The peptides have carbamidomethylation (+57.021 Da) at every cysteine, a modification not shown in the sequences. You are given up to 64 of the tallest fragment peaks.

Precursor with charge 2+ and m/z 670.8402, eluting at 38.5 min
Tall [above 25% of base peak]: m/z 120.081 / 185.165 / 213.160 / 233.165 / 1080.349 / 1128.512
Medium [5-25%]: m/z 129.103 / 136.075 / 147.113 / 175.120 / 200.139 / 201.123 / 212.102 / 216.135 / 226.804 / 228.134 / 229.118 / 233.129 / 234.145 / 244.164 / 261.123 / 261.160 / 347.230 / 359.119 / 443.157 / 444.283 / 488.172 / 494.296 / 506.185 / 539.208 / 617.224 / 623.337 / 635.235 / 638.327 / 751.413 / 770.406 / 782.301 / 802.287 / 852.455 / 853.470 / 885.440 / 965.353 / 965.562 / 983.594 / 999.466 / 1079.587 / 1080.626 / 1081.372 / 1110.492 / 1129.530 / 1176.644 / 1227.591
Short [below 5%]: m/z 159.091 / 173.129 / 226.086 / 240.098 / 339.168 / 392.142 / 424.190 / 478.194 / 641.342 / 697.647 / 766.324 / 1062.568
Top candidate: IVENDFEFISK
Reliability: confident, 99%
PTMs: none
Monoisotopic mass: 1339.6660 Da
Precursor mass error: -0.1 ppm
Bond coverage: 10 of 10
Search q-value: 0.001
Residues the ladder does not order: none
Annotated peaks: 185.165 = a2, 120.081 = imm. F, 1128.512 = y9, 213.160 = b2, 233.165 = FI-CO internal, 234.145 = y2, 999.466 = y8, 494.296 = y4, 147.113 = y1, 201.123 = IS internal, 129.103 = y1-H2O, 347.230 = y3, 623.337 = y5, 229.118 = VE internal, 770.406 = y6, 506.185 = ENDF internal, 1227.591 = y10, 359.119 = END internal, 885.440 = y7, 1110.492 = y9-H2O, 261.160 = FI internal, 216.135 = y2-H2O, 392.142 = DFE internal, 173.129 = IS-CO internal, 424.190 = FEF internal

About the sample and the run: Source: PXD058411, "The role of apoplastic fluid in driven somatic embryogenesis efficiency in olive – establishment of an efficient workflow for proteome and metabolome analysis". Taxon: Olea europaea subsp. europaea. The sample: strain: cultivar Galega vulgar, embryogenic line; material: conditioned culture medium (secretome). The protein sample was treated with trypsin for digestion. The peptides were measured on Orbitrap Exploris 240.